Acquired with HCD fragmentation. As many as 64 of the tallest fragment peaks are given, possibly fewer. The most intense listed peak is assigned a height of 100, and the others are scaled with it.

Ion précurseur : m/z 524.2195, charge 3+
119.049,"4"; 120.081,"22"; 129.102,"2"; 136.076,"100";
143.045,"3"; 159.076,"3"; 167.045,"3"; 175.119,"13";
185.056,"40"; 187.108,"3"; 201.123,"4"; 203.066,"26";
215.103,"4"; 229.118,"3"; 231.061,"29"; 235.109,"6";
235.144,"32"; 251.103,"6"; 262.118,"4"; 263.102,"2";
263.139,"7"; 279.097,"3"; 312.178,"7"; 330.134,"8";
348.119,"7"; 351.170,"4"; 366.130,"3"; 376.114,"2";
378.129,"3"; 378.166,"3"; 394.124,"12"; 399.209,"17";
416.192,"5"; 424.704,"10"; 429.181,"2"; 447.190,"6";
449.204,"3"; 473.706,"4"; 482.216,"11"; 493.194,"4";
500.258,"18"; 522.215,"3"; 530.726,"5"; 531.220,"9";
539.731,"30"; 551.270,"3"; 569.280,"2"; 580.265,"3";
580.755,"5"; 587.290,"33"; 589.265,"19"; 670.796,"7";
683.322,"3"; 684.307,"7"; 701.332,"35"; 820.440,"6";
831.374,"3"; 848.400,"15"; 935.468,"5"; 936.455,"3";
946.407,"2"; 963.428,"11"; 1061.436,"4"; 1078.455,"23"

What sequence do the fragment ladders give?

From precursor m/z 524.2195 and charge 3+, the neutral mass comes to 1569.637 Da.

From the C-terminus, the y series, with water plus one proton (19.018) as its origin:
y1 175.119: +156.101 = R
y2 312.178: +137.059 = H
y3 399.209: +87.031 = S
y4 500.258: +101.049 = T
y5 587.290: +87.032 = S
y6 701.332: +114.042 = N
y7 848.400: +147.068 = F
y8 963.428: +115.028 = D
y9 1078.455: +115.027 = D
MH+ exceeds the last y ion by 492.19, corresponding to residues left unassigned

Series: b; read from: N-terminus; start: a proton (1.007):
b2 231.061: +230.054 = a mass that would fit D + D
b3 394.124: +163.063 = Y
b4 493.194: +99.070 = V

So far the sequence reads [230.054]YVDDFNSTSHR, with masses in place of the unread parts.

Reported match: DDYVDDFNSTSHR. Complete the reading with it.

The gap of 230.054 is DD, calculated 230.054.
Total: 1569.633 Da calculated, 1569.637 Da from the precursor.

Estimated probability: 0.99
Peak annotations: imm F at 120.081, imm Y at 136.076, y(1)+ at 175.119, int(VD-CO) at 187.108, a(2)+ at 203.066, int(VD) at 215.103, b(2)+ at 231.061, int(DF-CO) at 235.109, int(YV-CO) at 235.144, int(DY-CO) at 251.103, int(FN) at 262.118, int(DF) at 263.102, int(YV) at 263.139, int(DY) at 279.097, y(2)+ at 312.178, y(6)++ at 351.170, a(3)+ at 366.130, b(3)-H2O+ at 376.114, int(DDF) at 378.129, int(DYV) at 378.166, b(3)+ at 394.124, y(3)+ at 399.209, y(7)-NH3++ at 416.192, y(7)++ at 424.704, y(8)-NH3++ at 473.706, y(8)++ at 482.216, b(4)+ at 493.194, y(4)+ at 500.258, y(9)-H2O++ at 530.726, y(9)-NH3++ at 531.220, y(9)++ at 539.731, y(5)-H2O+ at 569.280, y(10)-H2O++ at 580.265, y(10)-NH3++ at 580.755, y(5)+ at 587.290, y(10)++ at 589.265, y(11)++ at 670.796, y(6)-H2O+ at 683.322, y(6)-NH3+ at 684.307, y(6)+ at 701.332, y(7)-NH3+ at 831.374, y(7)+ at 848.400, y(8)-NH3+ at 946.407, y(8)+ at 963.428, y(9)-NH3+ at 1061.436, y(9)+ at 1078.455